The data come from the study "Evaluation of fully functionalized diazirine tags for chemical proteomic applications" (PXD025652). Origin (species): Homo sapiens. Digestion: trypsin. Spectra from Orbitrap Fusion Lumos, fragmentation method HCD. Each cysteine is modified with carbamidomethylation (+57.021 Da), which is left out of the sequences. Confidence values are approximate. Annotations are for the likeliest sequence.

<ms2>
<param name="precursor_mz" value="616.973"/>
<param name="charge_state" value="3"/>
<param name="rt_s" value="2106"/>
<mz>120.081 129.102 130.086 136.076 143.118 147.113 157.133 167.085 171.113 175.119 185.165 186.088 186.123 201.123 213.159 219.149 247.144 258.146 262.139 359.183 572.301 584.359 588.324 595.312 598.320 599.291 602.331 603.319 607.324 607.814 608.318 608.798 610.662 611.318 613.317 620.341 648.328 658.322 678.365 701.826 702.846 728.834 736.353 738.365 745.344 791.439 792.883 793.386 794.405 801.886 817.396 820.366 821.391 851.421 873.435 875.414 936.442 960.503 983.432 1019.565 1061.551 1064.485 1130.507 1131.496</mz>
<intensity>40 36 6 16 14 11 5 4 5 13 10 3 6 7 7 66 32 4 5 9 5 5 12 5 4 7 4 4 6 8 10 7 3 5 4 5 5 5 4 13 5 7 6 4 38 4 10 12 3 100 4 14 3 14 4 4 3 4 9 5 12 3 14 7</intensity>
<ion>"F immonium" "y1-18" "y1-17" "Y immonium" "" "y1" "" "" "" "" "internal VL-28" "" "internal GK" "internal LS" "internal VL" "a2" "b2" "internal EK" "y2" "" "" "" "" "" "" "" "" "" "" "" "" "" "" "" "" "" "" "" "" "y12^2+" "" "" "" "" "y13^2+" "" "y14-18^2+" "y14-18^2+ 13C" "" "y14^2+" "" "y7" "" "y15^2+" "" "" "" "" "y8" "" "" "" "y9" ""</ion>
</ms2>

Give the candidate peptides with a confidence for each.
* FVLSSGKFYGDEEKDK (almost certain)

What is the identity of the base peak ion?
Identity of m/z 801.886: y14^2+ - the last 14 residues (LSSGKFYGDEEKDK), charge 2+.

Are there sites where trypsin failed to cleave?
2 missed: after K7 and K14.

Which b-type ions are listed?
b2.

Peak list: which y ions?
y1, y2, y7, y8, y9, y12, y13, y14 and y15.